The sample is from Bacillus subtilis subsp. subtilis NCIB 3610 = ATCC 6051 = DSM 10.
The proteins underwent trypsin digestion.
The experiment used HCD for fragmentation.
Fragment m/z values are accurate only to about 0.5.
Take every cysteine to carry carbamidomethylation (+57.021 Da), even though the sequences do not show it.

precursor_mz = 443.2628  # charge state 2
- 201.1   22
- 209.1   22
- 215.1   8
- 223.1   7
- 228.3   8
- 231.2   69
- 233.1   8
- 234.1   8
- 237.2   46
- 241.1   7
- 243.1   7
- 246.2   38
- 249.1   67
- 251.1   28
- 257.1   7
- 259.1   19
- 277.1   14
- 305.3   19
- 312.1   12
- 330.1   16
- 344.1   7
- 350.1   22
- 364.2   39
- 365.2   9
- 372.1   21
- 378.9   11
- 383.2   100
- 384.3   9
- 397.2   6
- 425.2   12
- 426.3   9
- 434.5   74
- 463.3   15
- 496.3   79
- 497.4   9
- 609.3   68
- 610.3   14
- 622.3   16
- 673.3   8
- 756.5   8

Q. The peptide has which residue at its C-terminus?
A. K, that is, lysine.

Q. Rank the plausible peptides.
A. EFLIHVK
Match confidence: firm, 99%
Other contenders: none in contention

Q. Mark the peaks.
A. 246.2: y2; 249.1: a2; 259.1: b2-H2O; 277.1: b2; 305.3: y5^2+; 372.1: b3-H2O; 378.9: y6^2+; 383.2: y3; 384.3: y3 isotope; 434.5: p-H2O^2+; 496.3: y4; 497.4: y4 isotope; 609.3: y5; 610.3: y5 isotope; 622.3: b5-H2O; 756.5: y6

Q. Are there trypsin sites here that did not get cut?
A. No site was missed.

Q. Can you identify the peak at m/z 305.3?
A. The identity of the m/z 305.3 peak is y5^2+: the last 5 residues (LIHVK), charge 2+.

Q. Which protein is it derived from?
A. Transcriptional dual regulator GltC (gltC, P20668), residues 63 to 69.

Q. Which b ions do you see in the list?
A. b2.